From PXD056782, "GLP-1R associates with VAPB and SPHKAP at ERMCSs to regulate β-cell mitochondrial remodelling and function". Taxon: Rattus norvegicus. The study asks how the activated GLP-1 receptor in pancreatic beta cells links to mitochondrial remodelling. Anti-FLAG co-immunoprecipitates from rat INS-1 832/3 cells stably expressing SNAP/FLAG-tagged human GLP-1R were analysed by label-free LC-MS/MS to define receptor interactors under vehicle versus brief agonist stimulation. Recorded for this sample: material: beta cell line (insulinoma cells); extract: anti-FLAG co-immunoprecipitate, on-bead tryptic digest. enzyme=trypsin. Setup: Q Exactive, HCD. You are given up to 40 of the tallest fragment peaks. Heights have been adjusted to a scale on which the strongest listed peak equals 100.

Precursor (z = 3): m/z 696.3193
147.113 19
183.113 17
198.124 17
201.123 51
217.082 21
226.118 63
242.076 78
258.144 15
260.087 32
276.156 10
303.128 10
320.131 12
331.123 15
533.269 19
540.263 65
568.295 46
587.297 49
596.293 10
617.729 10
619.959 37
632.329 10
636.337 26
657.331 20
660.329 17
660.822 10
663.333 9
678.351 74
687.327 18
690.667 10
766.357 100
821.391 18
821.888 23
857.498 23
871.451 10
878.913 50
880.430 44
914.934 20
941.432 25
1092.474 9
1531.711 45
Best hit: [Carbamyl]-TDAPQPDVKDEEGKEEEK
Confidence: 0.35
Annotation:
147.11  y1
242.08  b2-H2O
258.14  y2-H2O
260.09  b2
276.16  y2
303.13  a3
331.12  b3
766.36  y13²⁺
821.39  y14-H2O²⁺
821.89  y14-H2O²⁺ 13C
878.91  y15²⁺
1092.47  y9
1531.71  y13